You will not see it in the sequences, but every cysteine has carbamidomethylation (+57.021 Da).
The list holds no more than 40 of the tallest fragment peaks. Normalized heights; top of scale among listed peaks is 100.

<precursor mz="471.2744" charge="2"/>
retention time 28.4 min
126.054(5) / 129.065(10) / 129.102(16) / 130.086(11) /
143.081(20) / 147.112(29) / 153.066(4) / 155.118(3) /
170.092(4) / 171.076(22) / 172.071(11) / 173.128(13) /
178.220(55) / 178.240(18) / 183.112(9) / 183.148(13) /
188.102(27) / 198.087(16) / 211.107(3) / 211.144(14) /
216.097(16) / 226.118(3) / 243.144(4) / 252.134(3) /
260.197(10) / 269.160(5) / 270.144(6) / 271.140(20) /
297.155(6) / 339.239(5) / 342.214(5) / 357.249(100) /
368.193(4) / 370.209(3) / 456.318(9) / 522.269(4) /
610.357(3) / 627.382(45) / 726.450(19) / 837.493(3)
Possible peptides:
1) NTVGNVPLK (prob. 99%)
Modified residues: none
Formula: C41H72N12O13
Calculated monoisotopic mass: 940.5342 Da
Share of listed intensity explained: 66%
Cleavages seen: 6 of 8
Measured neutral mass: 940.534 Da
Order not fixed by the main ion series: N1-T2, G4-N5
Peaks accounted for:
- 129.102: y1-H2O
- 130.086: y1-NH3
- 147.112: y1
- 172.071: int. GN
- 183.148: int. PL-CO
- 188.102: a2
- 198.087: b2-H2O
- 211.144: int. PL
- 216.097: b2
- 260.197: y2
- 271.140: int. VGN
- 297.155: b3-H2O
- 339.239: y3-H2O
- 357.249: y3
- 368.193: int. GNVP
- 370.209: int. VGNV
- 456.318: y4
- 610.357: y6-NH3
- 627.382: y6
- 726.450: y7

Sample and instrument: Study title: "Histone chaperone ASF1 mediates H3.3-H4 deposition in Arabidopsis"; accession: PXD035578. The sample comes from Arabidopsis thaliana. The protein sample was treated with trypsin for digestion. Spectra were acquired by HCD fragmentation.